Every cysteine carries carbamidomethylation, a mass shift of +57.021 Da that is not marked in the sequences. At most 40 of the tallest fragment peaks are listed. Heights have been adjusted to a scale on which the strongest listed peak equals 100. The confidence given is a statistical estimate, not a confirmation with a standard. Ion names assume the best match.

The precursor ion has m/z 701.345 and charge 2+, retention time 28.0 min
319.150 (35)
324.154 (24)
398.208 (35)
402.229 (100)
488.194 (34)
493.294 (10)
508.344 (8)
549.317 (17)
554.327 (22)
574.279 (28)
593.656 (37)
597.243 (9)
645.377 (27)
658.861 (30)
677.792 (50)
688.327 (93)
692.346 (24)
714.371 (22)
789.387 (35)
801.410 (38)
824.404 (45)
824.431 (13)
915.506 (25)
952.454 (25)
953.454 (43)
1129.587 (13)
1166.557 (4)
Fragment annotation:
402.229  y4
574.279  y6 +GD
688.327  y8 +GG
801.410  y9 +I
488.194  b5
714.371  b7 +LI
692.346  p-18(2+)
Potential peptides:
#1 DLDGSLIGGGDPSAK	90%
Molecular formula: C58H96N16O24
Calculated monoisotopic mass: 1400.6783 Da
Bonds covered: 5 of 14
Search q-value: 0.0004
Protein: Fibrocystin-L (CHLRE_07g340450v5, A0A2K3DKH4)
Species: Chlamydomonas reinhardtii
Order taken from the database: D1-S5, G10-D11, P12-K15

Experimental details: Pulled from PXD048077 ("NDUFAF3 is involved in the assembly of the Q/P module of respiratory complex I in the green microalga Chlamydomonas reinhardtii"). The analysed material came from Chlamydomonas reinhardtii. Conditions of this sample: material: purified mitochondria; extract: immunoprecipitation eluate. Enzymatic digestion was performed using trypsin. MS/MS acquired on Q Exactive.